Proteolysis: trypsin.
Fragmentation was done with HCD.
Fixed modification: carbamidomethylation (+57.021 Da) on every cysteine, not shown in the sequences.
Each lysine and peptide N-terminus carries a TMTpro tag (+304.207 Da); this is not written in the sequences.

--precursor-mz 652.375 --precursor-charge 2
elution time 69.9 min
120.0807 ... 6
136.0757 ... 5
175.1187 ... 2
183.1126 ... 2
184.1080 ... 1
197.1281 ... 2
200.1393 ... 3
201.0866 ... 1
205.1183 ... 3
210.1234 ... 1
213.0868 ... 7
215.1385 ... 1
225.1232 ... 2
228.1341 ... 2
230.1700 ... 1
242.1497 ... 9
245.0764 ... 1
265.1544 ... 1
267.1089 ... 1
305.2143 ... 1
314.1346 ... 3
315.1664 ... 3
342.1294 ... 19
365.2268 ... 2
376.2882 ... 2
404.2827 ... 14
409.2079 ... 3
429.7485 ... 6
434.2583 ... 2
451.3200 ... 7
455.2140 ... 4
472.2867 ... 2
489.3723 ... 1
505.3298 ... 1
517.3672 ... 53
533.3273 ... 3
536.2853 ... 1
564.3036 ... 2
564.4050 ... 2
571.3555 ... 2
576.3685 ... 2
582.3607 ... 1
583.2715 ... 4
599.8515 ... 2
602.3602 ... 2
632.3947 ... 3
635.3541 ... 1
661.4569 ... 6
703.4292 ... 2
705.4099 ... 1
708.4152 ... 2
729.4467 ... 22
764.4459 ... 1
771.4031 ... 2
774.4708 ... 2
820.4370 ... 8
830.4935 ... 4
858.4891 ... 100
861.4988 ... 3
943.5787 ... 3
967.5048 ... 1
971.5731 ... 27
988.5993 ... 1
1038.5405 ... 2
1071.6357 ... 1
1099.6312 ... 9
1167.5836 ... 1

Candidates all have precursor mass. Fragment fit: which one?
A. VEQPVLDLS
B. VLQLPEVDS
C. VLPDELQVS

C fits best. Number of matched b and y ions: 2 for A, 2 for B and 7 for C.

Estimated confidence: very high
Fragment ions: 200.14 (int QV-CO), 205.12 (y2), 213.09 (int PD), 228.13 (int QV), 242.15 (int LQ), 245.08 (int DE), 305.21 (whole tag), 315.17 (y3-H2O), 342.13 (int PDE), 376.29 (a1), 404.28 (b1), 455.21 (int LPDE), 489.37 (a2), 517.37 (b2), 583.27 (int PDELQ), 729.45 (b4), 830.49 (a5), 858.49 (b5), 943.58 (a6), 971.57 (b6), 1071.64 (a7), 1099.63 (b7)